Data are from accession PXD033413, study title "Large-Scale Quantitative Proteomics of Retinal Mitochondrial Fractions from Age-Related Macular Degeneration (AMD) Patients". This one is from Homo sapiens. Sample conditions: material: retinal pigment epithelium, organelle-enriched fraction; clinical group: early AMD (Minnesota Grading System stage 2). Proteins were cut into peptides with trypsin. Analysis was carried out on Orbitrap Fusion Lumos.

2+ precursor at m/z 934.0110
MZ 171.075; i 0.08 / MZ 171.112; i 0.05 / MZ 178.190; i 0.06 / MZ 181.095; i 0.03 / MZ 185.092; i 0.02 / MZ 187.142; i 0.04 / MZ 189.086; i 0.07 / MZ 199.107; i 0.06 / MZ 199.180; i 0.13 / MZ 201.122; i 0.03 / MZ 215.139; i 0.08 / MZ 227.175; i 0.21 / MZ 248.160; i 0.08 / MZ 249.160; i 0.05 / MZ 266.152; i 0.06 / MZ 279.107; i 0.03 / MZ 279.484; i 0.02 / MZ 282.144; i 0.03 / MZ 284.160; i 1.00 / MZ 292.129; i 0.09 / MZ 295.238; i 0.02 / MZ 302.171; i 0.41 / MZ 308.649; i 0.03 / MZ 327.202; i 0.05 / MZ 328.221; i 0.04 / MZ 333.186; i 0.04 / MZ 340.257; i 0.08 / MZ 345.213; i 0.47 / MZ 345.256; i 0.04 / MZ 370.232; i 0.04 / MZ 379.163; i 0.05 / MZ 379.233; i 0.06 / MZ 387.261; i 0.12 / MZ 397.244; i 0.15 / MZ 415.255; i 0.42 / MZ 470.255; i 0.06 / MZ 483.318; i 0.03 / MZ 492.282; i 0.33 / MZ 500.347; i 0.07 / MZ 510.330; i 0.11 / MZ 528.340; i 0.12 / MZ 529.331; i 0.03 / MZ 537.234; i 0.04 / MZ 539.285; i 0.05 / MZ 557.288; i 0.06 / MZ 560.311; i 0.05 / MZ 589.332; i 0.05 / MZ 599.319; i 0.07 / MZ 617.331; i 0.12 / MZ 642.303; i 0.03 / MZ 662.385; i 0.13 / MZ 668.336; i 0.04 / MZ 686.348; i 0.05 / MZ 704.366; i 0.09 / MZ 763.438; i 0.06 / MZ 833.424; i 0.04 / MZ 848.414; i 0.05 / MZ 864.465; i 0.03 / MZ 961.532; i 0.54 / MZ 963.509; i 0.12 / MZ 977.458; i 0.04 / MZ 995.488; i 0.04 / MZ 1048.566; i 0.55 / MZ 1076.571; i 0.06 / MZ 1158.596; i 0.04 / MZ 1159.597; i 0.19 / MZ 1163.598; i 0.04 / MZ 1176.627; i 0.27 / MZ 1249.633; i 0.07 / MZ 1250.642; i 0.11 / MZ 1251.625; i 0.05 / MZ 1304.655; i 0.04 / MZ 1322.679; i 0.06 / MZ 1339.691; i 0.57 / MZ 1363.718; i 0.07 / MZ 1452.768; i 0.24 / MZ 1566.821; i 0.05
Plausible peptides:
* STLLLYQSPTTGLFPTK (99%)
Chemical formula: C87H139N19O26
Theoretical neutral mass: 1866.0139 Da
Mass error: -3.4 ppm
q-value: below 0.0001
Source protein: Phosphorylase b kinase regulatory subunit beta (PHKB, Q93100)
Protein positions: 58-74
Measured neutral mass: 1866.007 Da
Annotated peaks:
| m/z | ion |
|---|---|
| 171.075 | b2-H2O |
| 171.112 | int(GL) |
| 181.095 | int(PT-H2O) |
| 185.092 | int(SP) |
| 187.142 | int(TL-CO) |
| 189.086 | b2 |
| 199.107 | int(PT) |
| 199.180 | int(LL-CO) |
| 215.139 | int(TL) |
| 227.175 | int(LL) |
| 248.160 | y2 |
| 284.160 | b3-H2O |
| 292.129 | int(YQ) |
| 302.171 | b3 |
| 327.202 | y3-H2O |
| 328.221 | int(TLL) |
| 340.257 | int(LLL) |
| 345.213 | y3 |
| 379.163 | int(YQS) |
| 387.261 | a4 |
| 397.244 | b4-H2O |
| 415.255 | b4 |
| 492.282 | y4 |
| 500.347 | a5 |
| 510.330 | b5-H2O |
| 528.340 | b5 |
| 662.385 | y6 |
| 763.438 | y7 |
| 961.532 | y9 |
| 1048.566 | y10 |
| 1159.597 | y11-NH3 |
| 1176.627 | y11 |
| 1322.679 | y12-NH3 |
| 1339.691 | y12 |
| 1452.768 | y13 |
Probable second peptide in the scan: GMTTLLSSLGAQC[Carbamidomethyl]VIASR, 2+, precursor 932.98. Ions: y3 333.186, b6 617.331, b7 704.366, y7 833.424